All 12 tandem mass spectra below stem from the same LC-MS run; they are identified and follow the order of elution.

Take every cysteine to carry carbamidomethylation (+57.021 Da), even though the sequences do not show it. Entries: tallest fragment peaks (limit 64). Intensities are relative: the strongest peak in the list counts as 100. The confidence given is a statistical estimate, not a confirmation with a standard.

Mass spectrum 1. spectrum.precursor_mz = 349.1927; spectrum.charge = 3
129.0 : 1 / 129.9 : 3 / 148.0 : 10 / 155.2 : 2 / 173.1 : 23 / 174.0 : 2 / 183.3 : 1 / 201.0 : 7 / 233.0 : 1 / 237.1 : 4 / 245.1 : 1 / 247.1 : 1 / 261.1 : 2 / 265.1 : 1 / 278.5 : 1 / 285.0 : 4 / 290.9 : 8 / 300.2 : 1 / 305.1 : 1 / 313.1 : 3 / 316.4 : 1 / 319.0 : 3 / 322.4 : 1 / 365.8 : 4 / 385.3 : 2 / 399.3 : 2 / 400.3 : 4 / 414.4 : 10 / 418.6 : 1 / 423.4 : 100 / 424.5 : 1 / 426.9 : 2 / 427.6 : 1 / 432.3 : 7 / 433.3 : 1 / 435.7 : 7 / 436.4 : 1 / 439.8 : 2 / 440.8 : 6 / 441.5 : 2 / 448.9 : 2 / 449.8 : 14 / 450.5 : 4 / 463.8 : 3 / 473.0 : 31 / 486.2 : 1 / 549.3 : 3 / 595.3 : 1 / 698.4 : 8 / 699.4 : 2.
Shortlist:
1) TVDRKNALE: very strong
Formula: C43H76N14O16
Mass error: -0.1 ppm
Share of listed intensity explained: 67%
Protein match: Heat shock protein homolog pss1 (pss1, O59838)
Marked peaks: 423.4 -> y(7)^2, 473.0 -> y(8)^2, 173.1 -> a(2), 449.8 -> b(8)^2, 414.4 -> y(7)-H2O^2, 148.0 -> y(1), 201.0 -> b(2), 440.8 -> b(8)-H2O^2, 365.8 -> y(6)^2

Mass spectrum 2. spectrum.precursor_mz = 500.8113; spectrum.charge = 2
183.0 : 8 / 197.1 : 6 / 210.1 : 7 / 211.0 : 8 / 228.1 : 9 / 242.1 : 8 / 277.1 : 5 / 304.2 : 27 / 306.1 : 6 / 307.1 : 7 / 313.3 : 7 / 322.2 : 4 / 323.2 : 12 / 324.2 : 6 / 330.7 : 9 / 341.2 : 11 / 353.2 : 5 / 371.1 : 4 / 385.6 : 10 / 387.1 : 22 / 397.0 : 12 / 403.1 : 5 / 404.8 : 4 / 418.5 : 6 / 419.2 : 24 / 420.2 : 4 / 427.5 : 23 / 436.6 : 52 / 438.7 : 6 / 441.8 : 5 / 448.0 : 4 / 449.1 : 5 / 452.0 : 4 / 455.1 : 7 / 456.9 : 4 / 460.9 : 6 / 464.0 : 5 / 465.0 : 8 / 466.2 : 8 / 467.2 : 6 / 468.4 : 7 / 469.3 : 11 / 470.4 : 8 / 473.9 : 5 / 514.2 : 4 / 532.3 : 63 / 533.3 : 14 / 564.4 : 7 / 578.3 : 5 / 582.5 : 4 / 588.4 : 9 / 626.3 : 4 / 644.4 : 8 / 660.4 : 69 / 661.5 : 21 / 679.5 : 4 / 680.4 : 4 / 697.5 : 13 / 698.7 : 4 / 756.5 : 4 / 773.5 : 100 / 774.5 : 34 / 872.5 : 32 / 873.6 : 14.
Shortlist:
1) KVIKIDRE: very strong
Formula: C44H81N13O13
Mass error: +0.4 ppm
Share of listed intensity explained: 71%
Protein match: Vigilin 1 (vgl1, O59810)
Marked peaks: 773.5 -> y(6), 660.4 -> y(5), 532.3 -> y(4), 436.6 -> y(7)^2, 774.5 -> y(6) isotope, 872.5 -> y(7), 304.2 -> y(2), 419.2 -> y(3), 387.1 -> y(6)^2, 661.5 -> y(5) isotope, 873.6 -> y(7) isotope, 533.3 -> y(4) isotope, 697.5 -> b(6), 323.2 -> b(3)-H2O, 469.3 -> b(4), 341.2 -> b(3), 330.7 -> y(5)^2, 228.1 -> b(2), 211.0 -> b(2)-NH3, 564.4 -> b(5)-H2O, 313.3 -> a(3), 210.1 -> b(2)-H2O, 680.4 -> b(6)-NH3, 420.2 -> y(3) isotope, 514.2 -> y(4)-H2O, 582.5 -> b(5), 679.5 -> b(6)-H2O

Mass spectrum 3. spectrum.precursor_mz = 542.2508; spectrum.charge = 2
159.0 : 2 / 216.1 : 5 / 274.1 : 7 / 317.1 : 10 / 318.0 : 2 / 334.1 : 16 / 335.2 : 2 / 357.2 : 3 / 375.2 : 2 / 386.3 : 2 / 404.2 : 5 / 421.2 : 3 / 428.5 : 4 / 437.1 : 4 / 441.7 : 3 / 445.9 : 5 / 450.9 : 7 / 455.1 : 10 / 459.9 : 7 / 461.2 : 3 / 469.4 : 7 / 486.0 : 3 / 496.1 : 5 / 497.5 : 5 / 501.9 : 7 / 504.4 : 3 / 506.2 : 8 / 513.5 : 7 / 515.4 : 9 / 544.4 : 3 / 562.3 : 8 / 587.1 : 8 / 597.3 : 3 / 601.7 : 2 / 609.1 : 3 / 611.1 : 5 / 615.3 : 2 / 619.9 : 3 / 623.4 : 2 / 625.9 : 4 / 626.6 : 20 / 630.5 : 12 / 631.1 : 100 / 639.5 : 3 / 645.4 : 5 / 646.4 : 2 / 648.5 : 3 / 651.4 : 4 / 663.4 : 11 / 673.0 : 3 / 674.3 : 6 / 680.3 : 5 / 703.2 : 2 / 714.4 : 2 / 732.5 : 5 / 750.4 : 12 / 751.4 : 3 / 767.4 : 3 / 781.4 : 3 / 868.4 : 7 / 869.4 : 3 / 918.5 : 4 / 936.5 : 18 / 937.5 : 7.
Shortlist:
1) SKSTGTTSWE: very strong
Formula: C45H70N12O19
Mass error: -0.9 ppm
Share of listed intensity explained: 32%
Protein match: Clathrin light chain (clc1, Q9USP6)
Marked peaks: 936.5 -> b(9), 334.1 -> y(2), 750.4 -> b(8), 663.4 -> b(7), 317.1 -> y(2)-NH3, 562.3 -> b(6), 937.5 -> b(9) isotope, 868.4 -> y(8), 404.2 -> b(4), 732.5 -> b(8)-H2O, 216.1 -> b(2), 680.3 -> y(6), 645.4 -> b(7)-H2O, 918.5 -> b(9)-H2O, 544.4 -> b(6)-H2O, 421.2 -> y(3), 751.4 -> b(8) isotope, 869.4 -> y(8) isotope, 781.4 -> y(7), 461.2 -> b(5), 386.3 -> b(4)-H2O, 623.4 -> y(5)

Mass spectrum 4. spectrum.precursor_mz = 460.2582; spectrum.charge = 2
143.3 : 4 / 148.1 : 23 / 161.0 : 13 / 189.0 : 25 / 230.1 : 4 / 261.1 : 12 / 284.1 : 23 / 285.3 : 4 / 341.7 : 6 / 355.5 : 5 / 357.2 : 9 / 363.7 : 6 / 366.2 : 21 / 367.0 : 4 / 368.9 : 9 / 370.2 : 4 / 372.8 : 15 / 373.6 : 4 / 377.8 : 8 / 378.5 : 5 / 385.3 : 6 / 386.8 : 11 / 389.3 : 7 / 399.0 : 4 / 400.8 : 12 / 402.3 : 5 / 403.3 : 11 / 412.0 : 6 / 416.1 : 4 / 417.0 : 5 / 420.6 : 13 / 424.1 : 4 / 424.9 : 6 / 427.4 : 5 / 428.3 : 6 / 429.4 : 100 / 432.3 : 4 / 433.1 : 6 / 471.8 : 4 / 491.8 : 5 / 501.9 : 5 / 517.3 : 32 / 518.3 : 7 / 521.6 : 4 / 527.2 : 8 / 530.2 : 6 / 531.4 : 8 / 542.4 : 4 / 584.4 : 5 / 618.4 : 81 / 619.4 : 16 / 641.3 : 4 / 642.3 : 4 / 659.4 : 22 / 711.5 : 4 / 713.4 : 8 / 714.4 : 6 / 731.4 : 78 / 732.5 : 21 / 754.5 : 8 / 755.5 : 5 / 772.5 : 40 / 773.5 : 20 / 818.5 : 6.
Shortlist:
1) TSLTKQLE: very strong
Formula: C39H70N10O15
Mass error: -0.4 ppm
Share of listed intensity explained: 63%
Protein match: Ubiquitin-activating enzyme E1 1 (ptr3, O94609)
Marked peaks: 618.4 -> y(5), 731.4 -> y(6), 772.5 -> b(7), 517.3 -> y(4), 189.0 -> b(2), 284.1 -> b(3)-H2O, 148.1 -> y(1), 659.4 -> b(6), 366.2 -> y(6)^2, 732.5 -> y(6) isotope, 773.5 -> b(7) isotope, 619.4 -> y(5) isotope, 161.0 -> a(2), 400.8 -> y(7)-H2O^2, 261.1 -> y(2), 386.8 -> b(7)^2, 403.3 -> b(4), 357.2 -> y(6)-H2O^2, 531.4 -> b(5), 713.4 -> y(6)-H2O, 754.5 -> b(7)-H2O, 518.3 -> y(4) isotope, 389.3 -> y(3), 818.5 -> y(7), 385.3 -> b(4)-H2O, 641.3 -> b(6)-H2O

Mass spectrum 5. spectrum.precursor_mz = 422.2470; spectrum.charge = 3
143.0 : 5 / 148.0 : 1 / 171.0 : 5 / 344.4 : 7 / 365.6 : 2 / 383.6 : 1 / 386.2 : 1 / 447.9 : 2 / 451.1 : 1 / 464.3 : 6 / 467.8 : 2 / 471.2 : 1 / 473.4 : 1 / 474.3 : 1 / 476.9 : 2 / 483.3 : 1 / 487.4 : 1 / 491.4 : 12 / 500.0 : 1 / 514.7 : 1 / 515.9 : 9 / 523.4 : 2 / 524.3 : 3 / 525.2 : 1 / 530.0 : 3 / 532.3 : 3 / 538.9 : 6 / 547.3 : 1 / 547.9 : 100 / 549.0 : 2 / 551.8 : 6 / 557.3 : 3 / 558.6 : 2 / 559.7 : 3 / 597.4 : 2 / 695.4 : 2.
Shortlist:
1) AVLSSHLPKIAE: very strong
Formula: C57H97N15O17
Mass error: +0.4 ppm
Share of listed intensity explained: 64%
Protein match: Probable gamma-glutamyl phosphate reductase (pro1, Q9UT44)
Marked peaks: 547.9 -> y(10)^2, 491.4 -> y(9)^2, 538.9 -> y(10)-H2O^2, 171.0 -> b(2), 557.3 -> y(5), 597.4 -> y(11)^2, 447.9 -> y(8)^2

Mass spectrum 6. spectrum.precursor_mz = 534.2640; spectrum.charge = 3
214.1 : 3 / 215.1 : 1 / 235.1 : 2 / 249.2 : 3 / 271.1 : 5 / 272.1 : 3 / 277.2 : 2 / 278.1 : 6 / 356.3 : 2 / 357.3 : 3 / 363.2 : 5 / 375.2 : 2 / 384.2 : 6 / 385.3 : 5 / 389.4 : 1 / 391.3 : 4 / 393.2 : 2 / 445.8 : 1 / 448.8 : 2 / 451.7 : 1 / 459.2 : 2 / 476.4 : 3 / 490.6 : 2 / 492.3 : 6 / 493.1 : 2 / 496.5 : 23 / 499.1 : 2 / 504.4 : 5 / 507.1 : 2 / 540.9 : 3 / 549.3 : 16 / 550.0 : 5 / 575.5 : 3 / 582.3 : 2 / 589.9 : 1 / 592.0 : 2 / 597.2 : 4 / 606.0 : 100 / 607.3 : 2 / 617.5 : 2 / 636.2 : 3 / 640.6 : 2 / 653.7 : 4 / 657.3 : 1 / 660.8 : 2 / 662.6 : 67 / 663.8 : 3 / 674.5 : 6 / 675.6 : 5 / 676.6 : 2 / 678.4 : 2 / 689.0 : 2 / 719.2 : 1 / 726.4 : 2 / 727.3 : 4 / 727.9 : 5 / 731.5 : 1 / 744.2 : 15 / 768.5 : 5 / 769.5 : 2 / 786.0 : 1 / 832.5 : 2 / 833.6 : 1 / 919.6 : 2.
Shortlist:
1) GGYLLNSKGERFME: very strong
Formula: C70H109N19O22S
Mass error: -0.8 ppm
Share of listed intensity explained: 64%
Protein match: Probable succinate dehydrogenase [ubiquinone] flavoprotein subunit, mitochondrial (sdh1, Q9UTJ7)
Marked peaks: 606.0 -> y(10)^2, 662.6 -> y(11)^2, 496.5 -> y(12)^3, 549.3 -> y(9)^2, 744.2 -> y(12)^2, 278.1 -> b(3), 492.3 -> y(8)^2, 768.5 -> y(6), 504.4 -> b(5), 391.3 -> b(4), 769.5 -> y(6) isotope

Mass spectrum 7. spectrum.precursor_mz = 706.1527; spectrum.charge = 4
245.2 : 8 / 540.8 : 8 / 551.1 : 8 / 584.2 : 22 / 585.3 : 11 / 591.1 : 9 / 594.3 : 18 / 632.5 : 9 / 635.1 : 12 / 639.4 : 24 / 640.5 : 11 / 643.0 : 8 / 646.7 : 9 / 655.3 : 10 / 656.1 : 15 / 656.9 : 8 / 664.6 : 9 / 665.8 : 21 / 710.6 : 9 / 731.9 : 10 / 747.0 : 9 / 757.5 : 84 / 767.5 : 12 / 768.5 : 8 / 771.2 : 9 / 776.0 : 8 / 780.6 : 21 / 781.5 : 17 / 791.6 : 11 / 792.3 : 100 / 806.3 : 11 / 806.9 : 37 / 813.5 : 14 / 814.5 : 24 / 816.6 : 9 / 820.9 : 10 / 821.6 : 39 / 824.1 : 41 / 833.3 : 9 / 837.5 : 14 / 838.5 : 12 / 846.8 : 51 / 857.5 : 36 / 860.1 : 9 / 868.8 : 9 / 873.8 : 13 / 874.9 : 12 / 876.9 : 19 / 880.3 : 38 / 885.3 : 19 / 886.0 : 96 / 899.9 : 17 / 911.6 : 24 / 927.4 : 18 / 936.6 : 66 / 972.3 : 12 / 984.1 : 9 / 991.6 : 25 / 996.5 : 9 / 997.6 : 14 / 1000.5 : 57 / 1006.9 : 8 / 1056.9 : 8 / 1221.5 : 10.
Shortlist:
1) AIKKVGILGATGTVGQRFITLLSDHPE: very strong
Formula: C127H213N35O37
Mass error: -1.6 ppm
Share of listed intensity explained: 30%
Protein match: Aspartate-semialdehyde dehydrogenase (hom2, P78780)
Marked peaks: 792.3 -> y(7)-H2O, 1000.5 -> y(19)^2, 880.3 -> b(9) or y(25)^3, 806.9 -> y(14)^2, 911.6 -> y(8), 584.2 -> y(5), 899.9 -> b(18)^2, 997.6 -> b(20)-H2O^2, 585.3 -> y(5) isotope, 655.3 -> b(14)^2, 860.1 -> b(25)^3, 710.6 -> b(7), 747.0 -> b(22)^3, 1056.9 -> y(20)^2, 551.1 -> b(17)^3, 1006.9 -> b(20)^2, 245.2 -> y(2), 776.0 -> b(23)^3

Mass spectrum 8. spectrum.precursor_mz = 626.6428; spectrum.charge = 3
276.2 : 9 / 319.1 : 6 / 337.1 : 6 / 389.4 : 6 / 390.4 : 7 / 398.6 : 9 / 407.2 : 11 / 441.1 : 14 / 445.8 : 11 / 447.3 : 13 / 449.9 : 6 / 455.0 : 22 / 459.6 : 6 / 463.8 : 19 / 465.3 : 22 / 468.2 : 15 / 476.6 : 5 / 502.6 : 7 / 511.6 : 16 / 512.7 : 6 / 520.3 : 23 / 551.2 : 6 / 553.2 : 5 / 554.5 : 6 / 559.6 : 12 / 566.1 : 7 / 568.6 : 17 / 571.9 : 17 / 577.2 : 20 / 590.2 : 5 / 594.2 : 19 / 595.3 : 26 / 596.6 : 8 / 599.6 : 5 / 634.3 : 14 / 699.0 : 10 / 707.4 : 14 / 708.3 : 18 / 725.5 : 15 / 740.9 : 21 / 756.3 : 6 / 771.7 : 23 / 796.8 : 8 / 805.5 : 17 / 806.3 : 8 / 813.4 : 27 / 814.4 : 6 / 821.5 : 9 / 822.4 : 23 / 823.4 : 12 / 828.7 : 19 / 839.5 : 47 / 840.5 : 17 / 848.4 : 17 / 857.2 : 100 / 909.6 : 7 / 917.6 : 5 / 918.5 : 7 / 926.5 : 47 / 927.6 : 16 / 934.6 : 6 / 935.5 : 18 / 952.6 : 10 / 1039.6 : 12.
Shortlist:
1) NHDSSTNGLINLFKNGF: very strong
Formula: C82H124N24O27
Mass error: -0.1 ppm
Share of listed intensity explained: 64%
Protein match: Glucose-6-phosphate isomerase (pgi1, P78917)
Marked peaks: 857.2 -> b(16)^2, 839.5 -> y(7), 926.5 -> b(9), 813.4 -> b(8), 595.3 -> y(5)-NH3, 520.3 -> b(10)^2, 822.4 -> y(7)-NH3, 771.7 -> b(14)^2, 455.0 -> b(9)-H2O^2, 465.3 -> y(4), 577.2 -> b(11)^2, 828.7 -> b(15)^2, 463.8 -> b(9)^2, 935.5 -> y(8)-NH3, 568.6 -> b(11)-H2O^2, 840.5 -> y(7) isotope, 927.6 -> b(9) isotope, 725.5 -> y(6), 707.4 -> b(13)^2 or y(6)-H2O, 447.3 -> y(4)-H2O, 823.4 -> y(7)-NH3 isotope, 1039.6 -> b(10), 407.2 -> b(8)^2, 952.6 -> y(8), 821.5 -> y(7)-H2O, 337.1 -> y(3), 814.4 -> b(8) isotope, 756.3 -> b(7), 319.1 -> y(3)-H2O

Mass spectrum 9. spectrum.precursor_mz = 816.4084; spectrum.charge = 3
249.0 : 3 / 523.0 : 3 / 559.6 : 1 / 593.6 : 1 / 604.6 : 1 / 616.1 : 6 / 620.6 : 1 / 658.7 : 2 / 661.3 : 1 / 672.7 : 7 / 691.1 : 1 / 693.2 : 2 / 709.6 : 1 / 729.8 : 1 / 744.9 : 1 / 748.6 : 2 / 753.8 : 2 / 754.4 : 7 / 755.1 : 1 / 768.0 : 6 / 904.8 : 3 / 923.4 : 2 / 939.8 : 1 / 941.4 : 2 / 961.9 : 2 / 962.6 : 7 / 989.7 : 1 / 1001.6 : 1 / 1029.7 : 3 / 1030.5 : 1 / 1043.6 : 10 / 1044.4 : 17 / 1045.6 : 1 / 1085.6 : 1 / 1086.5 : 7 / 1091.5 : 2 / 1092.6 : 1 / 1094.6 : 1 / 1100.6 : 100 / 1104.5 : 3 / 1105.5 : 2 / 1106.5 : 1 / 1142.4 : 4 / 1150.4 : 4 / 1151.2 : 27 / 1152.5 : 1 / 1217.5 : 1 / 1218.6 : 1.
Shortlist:
1) AAKKGYAQILWLYGDEDYITE: strong
Formula: C114H167N25O35
Mass error: -0.9 ppm
Share of listed intensity explained: 28%
Protein match: Branched-chain-amino-acid aminotransferase, mitochondrial (eca39, O14370)
Marked peaks: 1044.4 -> b(10), 1043.6 -> b(18)^2, 754.4 -> b(13)^2, 1086.5 -> y(9)-H2O, 672.7 -> b(12)^2, 616.1 -> b(11)^2, 1150.4 -> b(20)^2, 249.0 -> y(2), 523.0 -> b(10)^2, 1104.5 -> y(9), 904.8 -> b(16)^2, 941.4 -> y(8), 1105.5 -> y(9) isotope

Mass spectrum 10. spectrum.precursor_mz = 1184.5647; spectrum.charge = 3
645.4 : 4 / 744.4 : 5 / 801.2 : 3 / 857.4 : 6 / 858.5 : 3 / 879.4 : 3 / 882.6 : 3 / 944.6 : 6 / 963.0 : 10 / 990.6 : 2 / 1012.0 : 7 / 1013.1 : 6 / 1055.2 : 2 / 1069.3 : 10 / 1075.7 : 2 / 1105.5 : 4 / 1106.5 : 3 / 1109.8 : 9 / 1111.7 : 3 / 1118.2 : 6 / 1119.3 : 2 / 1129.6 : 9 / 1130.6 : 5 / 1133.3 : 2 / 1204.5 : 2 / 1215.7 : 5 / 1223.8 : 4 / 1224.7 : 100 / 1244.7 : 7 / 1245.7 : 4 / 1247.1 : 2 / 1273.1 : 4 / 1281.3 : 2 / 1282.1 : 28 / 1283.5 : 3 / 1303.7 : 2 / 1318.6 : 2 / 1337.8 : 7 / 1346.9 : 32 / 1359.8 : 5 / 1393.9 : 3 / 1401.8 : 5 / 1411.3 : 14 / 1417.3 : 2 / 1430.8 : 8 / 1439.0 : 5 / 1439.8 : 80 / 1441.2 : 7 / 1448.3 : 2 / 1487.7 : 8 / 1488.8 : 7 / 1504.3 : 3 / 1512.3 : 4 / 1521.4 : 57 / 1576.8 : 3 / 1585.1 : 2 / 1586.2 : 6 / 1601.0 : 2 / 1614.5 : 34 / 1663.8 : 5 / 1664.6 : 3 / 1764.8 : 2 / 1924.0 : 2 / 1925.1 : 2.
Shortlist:
1) LLVGEYGEEDPDVIVCYIGADDGKSPDQIQKE: very strong
Formula: C154H239N37O57S
Mass error: +1.7 ppm
Share of listed intensity explained: 18%
Protein match: Vigilin 1 (vgl1, O59810)
Marked peaks: 1129.6 -> y(10), 1430.8 -> y(13), 1487.7 -> y(14), 1488.8 -> y(14) isotope, 1012.0 -> y(18)^2, 1244.7 -> y(11), 944.6 -> y(8), 857.4 -> y(7), 1118.2 -> y(20)^2, 1130.6 -> y(10) isotope, 1401.8 -> y(25)-H2O^2, 1359.8 -> y(12), 744.4 -> y(14)^2, 1245.7 -> y(11) isotope, 1105.5 -> b(10), 645.4 -> y(5), 882.6 -> y(16)^2, 858.5 -> y(7) isotope, 1106.5 -> b(10) isotope, 990.6 -> b(9)

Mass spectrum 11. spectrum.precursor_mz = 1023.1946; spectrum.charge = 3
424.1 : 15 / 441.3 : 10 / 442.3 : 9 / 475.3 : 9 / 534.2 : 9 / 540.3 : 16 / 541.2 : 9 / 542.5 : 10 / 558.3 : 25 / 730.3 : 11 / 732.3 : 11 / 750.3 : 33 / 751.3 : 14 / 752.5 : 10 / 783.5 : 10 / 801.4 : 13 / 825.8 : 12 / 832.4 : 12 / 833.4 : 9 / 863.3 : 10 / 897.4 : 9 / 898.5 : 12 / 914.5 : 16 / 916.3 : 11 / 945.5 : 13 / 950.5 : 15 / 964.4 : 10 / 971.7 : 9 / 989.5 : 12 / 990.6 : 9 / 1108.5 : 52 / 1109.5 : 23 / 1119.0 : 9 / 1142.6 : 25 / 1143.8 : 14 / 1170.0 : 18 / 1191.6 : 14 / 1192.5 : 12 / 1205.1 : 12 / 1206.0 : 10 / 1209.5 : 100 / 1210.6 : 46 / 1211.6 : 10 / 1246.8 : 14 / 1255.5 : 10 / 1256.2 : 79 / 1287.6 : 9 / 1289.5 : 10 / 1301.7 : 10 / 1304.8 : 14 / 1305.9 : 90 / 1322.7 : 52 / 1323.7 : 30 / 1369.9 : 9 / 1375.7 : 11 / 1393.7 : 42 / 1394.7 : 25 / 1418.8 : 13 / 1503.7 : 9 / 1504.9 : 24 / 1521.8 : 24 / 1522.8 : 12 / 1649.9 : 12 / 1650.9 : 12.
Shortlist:
1) (+42.01)-SSNKVTAAIIDYLKQAITTGSISEEEKE: very strong
Formula: C132H219N33O50
Mass error: +0.4 ppm
Share of listed intensity explained: 64%
Protein match: Small glutamine-rich tetratricopeptide repeat-containing protein 2 (sgt2, O13797)
Marked peaks: 1209.5 -> y(11), 1108.5 -> y(10), 1322.7 -> y(12), 1210.6 -> y(11) isotope, 1393.7 -> y(13), 750.3 -> y(6), 1323.7 -> y(12) isotope, 1394.7 -> y(13) isotope, 1142.6 -> b(11), 558.3 -> b(5), 1521.8 -> y(14), 1109.5 -> y(10) isotope, 914.5 -> b(9), 540.3 -> b(5)-H2O, 950.5 -> y(8), 1246.8 -> y(23)-H2O^2, 1191.6 -> y(11)-H2O, 751.3 -> y(6) isotope, 1143.8 -> b(11) isotope, 801.4 -> b(8), 1418.8 -> b(13), 1522.8 -> y(14) isotope, 1649.9 -> y(15), 1650.9 -> y(15) isotope, 989.5 -> y(9)-H2O, 825.8 -> y(15)^2, 1205.1 -> y(22)^2, 730.3 -> b(7), 1375.7 -> y(13)-H2O, 732.3 -> y(6)-H2O, 441.3 -> b(4)-H2O, 863.3 -> y(7), 783.5 -> b(8)-H2O, 990.6 -> y(9)-H2O isotope, 971.7 -> b(18)-H2O^2, 1287.6 -> b(12)-H2O, 1503.7 -> y(14)-H2O, 534.2 -> y(4)

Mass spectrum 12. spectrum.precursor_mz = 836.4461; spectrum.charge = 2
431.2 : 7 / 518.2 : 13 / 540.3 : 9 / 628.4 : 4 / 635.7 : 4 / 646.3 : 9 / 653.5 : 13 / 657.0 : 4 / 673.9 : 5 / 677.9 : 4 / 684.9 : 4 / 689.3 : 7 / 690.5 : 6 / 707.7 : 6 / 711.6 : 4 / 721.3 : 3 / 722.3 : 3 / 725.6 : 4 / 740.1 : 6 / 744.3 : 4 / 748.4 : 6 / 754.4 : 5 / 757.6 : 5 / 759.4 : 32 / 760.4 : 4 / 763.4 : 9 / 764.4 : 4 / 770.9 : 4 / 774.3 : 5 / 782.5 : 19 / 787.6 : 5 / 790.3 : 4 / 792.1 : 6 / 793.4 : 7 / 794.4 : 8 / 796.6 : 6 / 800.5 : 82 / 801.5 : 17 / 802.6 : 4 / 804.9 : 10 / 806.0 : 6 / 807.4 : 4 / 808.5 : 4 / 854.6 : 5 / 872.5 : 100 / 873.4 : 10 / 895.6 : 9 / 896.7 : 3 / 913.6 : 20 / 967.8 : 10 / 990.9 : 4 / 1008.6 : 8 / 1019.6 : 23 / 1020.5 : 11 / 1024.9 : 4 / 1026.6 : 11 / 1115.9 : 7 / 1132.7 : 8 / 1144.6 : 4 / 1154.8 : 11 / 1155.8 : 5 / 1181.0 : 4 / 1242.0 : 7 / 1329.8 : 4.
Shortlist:
1) TIEPVLFLLQSPDAE: very strong
Formula: C77H122N16O25
Mass error: +0.6 ppm
Share of listed intensity explained: 67%
Protein match: Vacuolar protein 8 (vac8, O43028)
Marked peaks: 872.5 -> y(8), 800.5 -> b(7), 759.4 -> y(7), 1019.6 -> y(9), 913.6 -> b(8), 782.5 -> b(7)-H2O, 801.5 -> b(7) isotope, 653.5 -> b(6), 518.2 -> y(5), 1154.8 -> b(10), 1026.6 -> b(9), 1020.5 -> y(9) isotope, 873.4 -> y(8) isotope, 895.6 -> b(8)-H2O, 646.3 -> y(6), 540.3 -> b(5), 1008.6 -> b(9)-H2O, 1132.7 -> y(10), 431.2 -> y(4), 1155.8 -> b(10) isotope, 628.4 -> y(6)-H2O, 760.4 -> y(7) isotope, 896.7 -> b(8)-H2O isotope

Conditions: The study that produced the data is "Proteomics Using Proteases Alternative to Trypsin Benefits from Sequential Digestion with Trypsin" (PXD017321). The sample is from Schizosaccharomyces pombe OY26. Spectra were acquired by CID fragmentation; the instrument was LTQ Orbitrap Elite. Fragment masses are of low resolution, good to about 0.5 m/z.